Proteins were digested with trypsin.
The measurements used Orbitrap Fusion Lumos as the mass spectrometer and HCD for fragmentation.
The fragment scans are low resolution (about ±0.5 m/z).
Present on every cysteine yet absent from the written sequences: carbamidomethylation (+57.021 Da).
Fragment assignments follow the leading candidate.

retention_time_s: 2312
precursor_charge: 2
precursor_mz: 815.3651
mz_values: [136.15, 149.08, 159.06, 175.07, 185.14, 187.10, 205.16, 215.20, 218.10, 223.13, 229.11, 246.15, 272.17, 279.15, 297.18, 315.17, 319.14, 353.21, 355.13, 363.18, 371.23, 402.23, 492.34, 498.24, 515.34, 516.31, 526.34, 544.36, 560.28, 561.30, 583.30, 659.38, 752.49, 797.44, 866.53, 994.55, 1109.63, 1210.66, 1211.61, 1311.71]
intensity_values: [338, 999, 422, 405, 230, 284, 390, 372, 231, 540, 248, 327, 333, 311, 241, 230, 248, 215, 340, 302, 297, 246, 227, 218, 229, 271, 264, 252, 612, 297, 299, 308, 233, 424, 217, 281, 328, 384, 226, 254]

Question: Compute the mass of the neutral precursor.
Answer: 1628.716 Da, found by subtracting 1.00728 from the m/z and multiplying the difference by 2.

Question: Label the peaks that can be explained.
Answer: y1 at 175.07; y10 at 1210.66; y9 at 1109.63; y3 at 363.18; y8 at 994.55; y11 at 1311.71; b3 at 319.14; b4-18 at 402.23; y6 at 752.49; b2 at 218.10; y4 at 492.34; y10 13C at 1211.61; y8^2 at 498.24; y7 at 866.53

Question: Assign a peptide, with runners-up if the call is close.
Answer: CGTTTDQNFLESTR (prob. 0.99)

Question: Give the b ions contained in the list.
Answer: b2 and b3.

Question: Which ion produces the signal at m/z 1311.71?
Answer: The annotation at m/z 1311.71 is y11, which stands for the last 11 residues (TTDQNFLESTR), charge 1+.